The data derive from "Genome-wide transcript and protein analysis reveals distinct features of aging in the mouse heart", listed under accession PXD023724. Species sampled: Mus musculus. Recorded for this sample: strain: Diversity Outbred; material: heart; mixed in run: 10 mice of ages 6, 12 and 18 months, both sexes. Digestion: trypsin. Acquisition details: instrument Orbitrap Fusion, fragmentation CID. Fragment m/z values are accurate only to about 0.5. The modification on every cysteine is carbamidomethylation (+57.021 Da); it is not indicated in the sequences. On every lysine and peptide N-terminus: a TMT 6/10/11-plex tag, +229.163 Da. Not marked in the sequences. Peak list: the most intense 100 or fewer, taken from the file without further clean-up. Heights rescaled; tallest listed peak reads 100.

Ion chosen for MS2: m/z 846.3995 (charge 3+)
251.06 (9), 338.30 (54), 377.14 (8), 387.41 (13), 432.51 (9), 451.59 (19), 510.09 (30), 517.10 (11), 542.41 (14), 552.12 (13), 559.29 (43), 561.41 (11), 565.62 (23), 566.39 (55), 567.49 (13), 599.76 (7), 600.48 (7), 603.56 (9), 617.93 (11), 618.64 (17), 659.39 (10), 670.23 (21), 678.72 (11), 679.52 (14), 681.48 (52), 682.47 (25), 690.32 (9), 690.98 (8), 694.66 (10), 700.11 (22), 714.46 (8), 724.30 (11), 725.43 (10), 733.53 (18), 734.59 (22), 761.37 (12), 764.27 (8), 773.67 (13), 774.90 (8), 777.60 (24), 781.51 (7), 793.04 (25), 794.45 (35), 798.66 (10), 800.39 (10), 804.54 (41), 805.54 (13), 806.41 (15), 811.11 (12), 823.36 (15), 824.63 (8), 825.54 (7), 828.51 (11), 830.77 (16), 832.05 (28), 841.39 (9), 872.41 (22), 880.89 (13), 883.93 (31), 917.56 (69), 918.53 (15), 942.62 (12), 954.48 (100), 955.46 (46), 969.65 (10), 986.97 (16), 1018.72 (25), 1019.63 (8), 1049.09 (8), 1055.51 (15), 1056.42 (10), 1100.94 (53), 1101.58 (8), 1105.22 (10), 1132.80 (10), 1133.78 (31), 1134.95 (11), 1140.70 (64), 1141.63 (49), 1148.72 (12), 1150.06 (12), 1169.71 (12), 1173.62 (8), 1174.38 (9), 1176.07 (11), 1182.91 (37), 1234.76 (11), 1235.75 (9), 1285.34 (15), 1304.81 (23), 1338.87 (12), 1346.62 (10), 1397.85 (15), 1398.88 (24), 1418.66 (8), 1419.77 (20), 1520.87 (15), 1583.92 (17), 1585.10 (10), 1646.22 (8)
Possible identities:
1. MATAEALTTDYWCLDDLYR (confident, 99%)
Modifications: only the fixed ones; Chemical formula: C109[13C]4H170N25[15N]O36S2; Monoisotopic mass: 2536.1817 Da; Error: -2.0 ppm; Share of listed intensity explained: 45%; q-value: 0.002; Neutral mass: 2536.177 Da; Termini: one end was not made by the enzyme; Order not fixed by the main ion series: M1-A2, T3-E5, D16-L17, Y18-R19
Explained peaks: 338.30 y2; 566.39 y4; 681.48 y5; 794.45 y6; 954.48 y7; 1140.70 y8; 1418.66 y10; 811.11 y12 2+; 432.51 b2; 733.53 b5; 804.54 b6; 917.56 b7; 1018.72 b8; 1234.76 b10; 617.93 b10 2+; 1397.85 b11; 1583.92 b12; 872.41 b13 2+; 1100.94 b17 2+; 567.49 y4 M+1; 682.47 y5 M+1; 805.54 b6 M+1; 918.53 b7 M+1; 955.46 y7 M+1; 1019.63 b8 M+1; 1141.63 y8 M+1; 1235.75 b10 M+1; 1585.10 b12 M+1